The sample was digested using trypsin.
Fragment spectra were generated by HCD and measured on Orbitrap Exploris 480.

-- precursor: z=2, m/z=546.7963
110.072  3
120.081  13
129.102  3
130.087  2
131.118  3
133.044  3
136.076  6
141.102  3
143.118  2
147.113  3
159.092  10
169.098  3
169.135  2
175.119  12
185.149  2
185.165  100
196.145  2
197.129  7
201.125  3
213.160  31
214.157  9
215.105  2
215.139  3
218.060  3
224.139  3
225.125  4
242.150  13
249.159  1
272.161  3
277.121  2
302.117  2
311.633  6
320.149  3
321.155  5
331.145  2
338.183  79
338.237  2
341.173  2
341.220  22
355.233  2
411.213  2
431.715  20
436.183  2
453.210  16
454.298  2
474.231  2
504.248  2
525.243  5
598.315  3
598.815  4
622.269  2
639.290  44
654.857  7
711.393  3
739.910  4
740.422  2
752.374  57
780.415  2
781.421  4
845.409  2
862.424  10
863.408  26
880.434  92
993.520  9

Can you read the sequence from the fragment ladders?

The uncharged mass of the precursor at m/z 546.7963 (2+) is 1091.578 Da.

y-ion series, C-terminus onward, starting at 19.018 (water plus a proton):
y1 175.119: +156.101 = R
y2 338.183: +163.064 = Y
y3 453.210: +115.027 = D
y4 639.290: +186.080 = W
y5 752.374: +113.084 = L/I
y6 880.434: +128.060 = Q
y7 993.520: +113.086 = L/I
Remaining mass between the last y ion and MH+: 99.07 = V

b ladder (N-terminus first), start = proton (1.007):
b2 213.160: +212.153 = a gap that could be L/I + V
b3 341.220: +128.060 = Q

The peptide comes out as VIQLWDYR, calculated mass 1091.576 Da. These steps cannot tell L from I.

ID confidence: high
Fragment matches:
136.076 → Imm-Y
159.092 → Imm-W
175.119 → y1
185.165 → a2
213.160 → b2
214.157 → internal IQ-CO
242.150 → internal IQ
302.117 → internal WD
311.633 → y4-NH3 2+
320.149 → y4 2+
321.155 → y2-NH3
338.183 → y2
341.220 → b3
355.233 → internal IQL
431.715 → y6-H2O 2+
436.183 → y3-NH3
453.210 → y3
622.269 → y4-NH3
639.290 → y4
752.374 → y5
862.424 → y6-H2O
863.408 → y6-NH3
880.434 → y6
993.520 → y7